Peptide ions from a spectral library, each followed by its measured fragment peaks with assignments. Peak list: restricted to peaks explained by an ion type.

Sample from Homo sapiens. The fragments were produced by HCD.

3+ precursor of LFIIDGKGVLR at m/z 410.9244
112.087	15	R-NH3 immonium
120.081	999	F immonium
158.093	31	y1-NH3
175.119	170	y1
186.124	77	internal GK
199.181	274	internal II-CO
201.124	40	internal ID-CO
227.175	44	internal II
229.118	41	internal ID
233.165	652	a2
261.160	187	b2
271.177	31	y2-NH3
278.185	11	y5-NH3²⁺
286.141	17	internal IDG
286.698	23	y5²⁺
288.203	38	y2
301.151	17	internal DGK
315.208	132	y6²⁺
342.205	22	internal IID
358.170	15	internal DGKG
363.717	14	y7-H2O²⁺
364.212	11	y7-NH3²⁺
372.722	141	y7²⁺
387.272	27	y3
420.257	26	y8-H2O²⁺
427.269	16	y4-NH3
429.263	113	y8²⁺
444.293	361	y4
485.806	56	y9²⁺
559.341	12	y10²⁺
572.388	46	y5
612.388	26	y6-NH3
629.409	462	y6
726.424	25	y7-H2O
727.411	41	y7-NH3
744.435	580	y7
857.520	288	y8
970.601	11	y9
Certainty: 0.99